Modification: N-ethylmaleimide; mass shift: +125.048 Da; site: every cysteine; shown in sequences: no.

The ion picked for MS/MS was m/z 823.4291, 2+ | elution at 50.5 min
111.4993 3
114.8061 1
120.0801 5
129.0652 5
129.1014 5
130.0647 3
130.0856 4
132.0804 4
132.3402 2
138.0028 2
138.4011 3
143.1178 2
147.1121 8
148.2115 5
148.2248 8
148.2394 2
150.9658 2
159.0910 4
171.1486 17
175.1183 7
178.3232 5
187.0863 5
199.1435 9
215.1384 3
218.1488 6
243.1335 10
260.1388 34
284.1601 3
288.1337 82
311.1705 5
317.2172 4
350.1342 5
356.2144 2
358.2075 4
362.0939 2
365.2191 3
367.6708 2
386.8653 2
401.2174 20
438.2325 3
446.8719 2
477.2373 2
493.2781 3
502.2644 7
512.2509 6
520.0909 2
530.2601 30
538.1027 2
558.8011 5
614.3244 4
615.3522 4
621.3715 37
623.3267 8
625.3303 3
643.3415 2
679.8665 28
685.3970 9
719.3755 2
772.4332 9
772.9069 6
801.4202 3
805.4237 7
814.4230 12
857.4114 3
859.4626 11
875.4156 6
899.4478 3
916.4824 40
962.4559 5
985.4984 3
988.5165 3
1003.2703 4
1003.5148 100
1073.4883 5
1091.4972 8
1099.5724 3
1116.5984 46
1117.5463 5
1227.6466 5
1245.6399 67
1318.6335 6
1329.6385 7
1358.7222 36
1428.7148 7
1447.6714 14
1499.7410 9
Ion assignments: y1-H2O (129.1014) | y1-NH3 (130.0856) | y1 (147.1121) | W immonium (159.0910) | int IE-CO (215.1384) | y2 (218.1488) | int IE (243.1335) | a2 (260.1388) | b2 (288.1337) | y3 (317.2172) | int IEI (356.2144) | b3 (401.2174) | y10^2+ (502.2644) | b4-H2O (512.2509) | b4 (530.2601) | y11^2+ (558.8011) | y12-H2O^2+ (614.3244) | a5 (615.3522) | y12^2+ (623.3267) | b5-H2O (625.3303) | b5 (643.3415) | y13^2+ (679.8665) | y6 (685.3970) | y7 (772.4332) | y14^2+ (772.9069) | precursor-H2O^2+ (814.4230) | y8 (859.4626) | y9-NH3 (899.4478) | y9 (916.4824) | y10-H2O (985.4984) | y10 (1003.5148) | y11-NH3 (1099.5724) | y11 (1116.5984) | y12 (1245.6399) | b12 (1329.6385) | y13 (1358.7222) | b13 (1428.7148) | b14 (1499.7410)
Putative peptide: TWIEISGSSPRDVAK [firm, 99%]
Modifications: none; Calculated mass: 1644.8471 Da; Explained intensity: 73%; Observed mass: 1644.844 Da; Stretches of unproven order: P10-D12

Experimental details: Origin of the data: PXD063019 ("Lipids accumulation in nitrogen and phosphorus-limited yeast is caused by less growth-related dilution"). Species in the dataset: Yarrowia lipolytica and Rhodotorula toruloides. Sample conditions: strain: IFO0880; material: cells; method: label-free data-dependent acquisition, Orbitrap Fusion Lumos. Proteins were cut into peptides with trypsin. Acquired with HCD fragmentation.